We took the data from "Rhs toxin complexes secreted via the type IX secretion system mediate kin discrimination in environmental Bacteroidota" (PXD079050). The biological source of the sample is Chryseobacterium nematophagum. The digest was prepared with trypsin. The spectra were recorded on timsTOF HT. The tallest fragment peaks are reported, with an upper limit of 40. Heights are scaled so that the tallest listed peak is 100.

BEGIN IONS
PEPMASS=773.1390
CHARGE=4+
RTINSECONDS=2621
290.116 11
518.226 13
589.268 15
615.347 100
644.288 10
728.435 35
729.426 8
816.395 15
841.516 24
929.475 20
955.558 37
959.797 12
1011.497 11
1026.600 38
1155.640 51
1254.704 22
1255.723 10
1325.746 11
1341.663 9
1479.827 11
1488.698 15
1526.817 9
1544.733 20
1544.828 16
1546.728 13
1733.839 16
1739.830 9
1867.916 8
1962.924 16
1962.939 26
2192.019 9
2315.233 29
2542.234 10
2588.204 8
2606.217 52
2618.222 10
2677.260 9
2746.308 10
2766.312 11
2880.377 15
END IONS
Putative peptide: VILSAPSKDDTPMFVM[Oxidation]GVNHTELTDDIK
Match probability: 0.55
Lower-ranked matches: something unlisted, probability 0.45
Precursor neutral mass: 3088.527 Da
Ions assigned: y12 at 1341.66, y13 at 1488.70, y17 at 1962.92, y23 at 2606.22, y24 at 2677.26, y26^3 at 959.80, y7-17 at 816.40, y23-18 at 2588.20, y25-18 at 2746.31